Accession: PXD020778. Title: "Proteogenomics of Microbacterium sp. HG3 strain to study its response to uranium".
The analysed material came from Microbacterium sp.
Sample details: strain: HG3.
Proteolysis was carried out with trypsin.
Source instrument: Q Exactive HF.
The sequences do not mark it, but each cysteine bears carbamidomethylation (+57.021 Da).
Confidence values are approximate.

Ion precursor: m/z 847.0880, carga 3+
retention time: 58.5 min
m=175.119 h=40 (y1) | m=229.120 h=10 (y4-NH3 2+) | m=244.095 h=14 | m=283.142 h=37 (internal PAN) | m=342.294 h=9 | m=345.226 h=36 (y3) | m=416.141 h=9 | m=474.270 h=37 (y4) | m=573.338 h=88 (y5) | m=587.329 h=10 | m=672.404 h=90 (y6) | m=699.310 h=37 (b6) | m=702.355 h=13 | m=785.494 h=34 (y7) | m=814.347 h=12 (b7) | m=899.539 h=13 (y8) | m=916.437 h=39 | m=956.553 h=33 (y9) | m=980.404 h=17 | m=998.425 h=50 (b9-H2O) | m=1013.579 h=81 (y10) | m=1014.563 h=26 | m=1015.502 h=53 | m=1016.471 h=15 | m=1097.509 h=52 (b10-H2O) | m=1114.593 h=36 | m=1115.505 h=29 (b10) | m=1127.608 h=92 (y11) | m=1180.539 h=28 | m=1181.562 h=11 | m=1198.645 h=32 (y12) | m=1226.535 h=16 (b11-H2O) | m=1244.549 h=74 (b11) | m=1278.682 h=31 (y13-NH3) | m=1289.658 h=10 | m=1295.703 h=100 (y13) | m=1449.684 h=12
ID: ESVM(+15.99)HVDTTVEPANGGNLVVEGLR
Certainty: secure
Elemental formula: C106H175N31O39S
Calculated monoisotopic mass: 2538.2384 Da
Cleavages seen: 15 of 23
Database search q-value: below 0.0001
Residues the ladder does not order: E1-V6, T8-V10, G22-L23
Looks chimeric with: NEGDYVVDVDNVAGAR, 2+, precursor 846.89. Ions: b2 244.095, b4 416.141, y6 587.329, y7 702.355, y11 1114.593